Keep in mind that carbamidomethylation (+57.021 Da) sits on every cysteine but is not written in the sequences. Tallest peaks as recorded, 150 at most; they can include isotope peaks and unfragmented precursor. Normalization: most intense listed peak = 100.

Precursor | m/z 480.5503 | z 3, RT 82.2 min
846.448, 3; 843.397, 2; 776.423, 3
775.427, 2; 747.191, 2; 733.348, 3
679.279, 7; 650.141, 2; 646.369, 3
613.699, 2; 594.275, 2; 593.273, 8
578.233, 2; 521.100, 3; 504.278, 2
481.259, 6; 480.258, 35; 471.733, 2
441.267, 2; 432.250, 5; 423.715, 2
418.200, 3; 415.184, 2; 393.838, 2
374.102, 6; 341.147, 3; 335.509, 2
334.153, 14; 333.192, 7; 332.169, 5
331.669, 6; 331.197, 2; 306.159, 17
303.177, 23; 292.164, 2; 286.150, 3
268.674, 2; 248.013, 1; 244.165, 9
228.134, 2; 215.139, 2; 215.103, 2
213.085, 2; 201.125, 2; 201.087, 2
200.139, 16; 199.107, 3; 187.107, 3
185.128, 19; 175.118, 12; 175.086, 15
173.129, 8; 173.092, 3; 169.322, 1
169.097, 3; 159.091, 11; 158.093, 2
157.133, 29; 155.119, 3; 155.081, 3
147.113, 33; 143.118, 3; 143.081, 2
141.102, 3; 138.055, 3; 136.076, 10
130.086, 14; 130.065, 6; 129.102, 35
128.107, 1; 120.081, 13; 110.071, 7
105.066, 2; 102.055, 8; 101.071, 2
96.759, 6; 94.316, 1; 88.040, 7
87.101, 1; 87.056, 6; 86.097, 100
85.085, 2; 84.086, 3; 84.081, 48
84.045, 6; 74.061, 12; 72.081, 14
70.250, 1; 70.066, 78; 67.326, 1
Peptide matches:
1. KYDWPATCDQR, very strong, 99%
Modified residues: only the fixed ones
Formula: C62H90N18O20S
Monoisotopic mass: 1438.6299 Da
Mass error: -0.6 ppm
Share of listed intensity explained: 31%
Bond coverage: 7 of 10
Protein: Glycosyl hydrolase family 13 catalytic domain-containing protein (TRIADDRAFT_52838, B3RKN9)
Precursor neutral mass: 1438.629 Da
Order taken from the database: K1-Y2, D3-W4, P5-A6
Ions assigned:
- 70.07: immonium P
- 74.06: immonium T
- 84.05: immonium Q-NH3
- 84.08: immonium K-NH3
- 85.09: immonium K-NH3 isotope
- 88.04: immonium D
- 101.07: immonium Q
- 136.08: immonium Y
- 158.09: y1-NH3
- 159.09: immonium W
- 175.12: y1
- 286.15: y2-NH3
- 292.16: b2
- 303.18: y2
- 415.18: y7-H2O++
- 418.20: y3
- 578.23: y4
- 593.27: b4
- 594.28: b4 isotope
- 679.28: y5

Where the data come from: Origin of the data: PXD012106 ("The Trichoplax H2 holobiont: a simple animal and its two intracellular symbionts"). This sample is of Trichoplax sp. H2 origin. Experimental condition: material: whole animals. Proteolysis: trypsin. Setup: Q Exactive, HCD.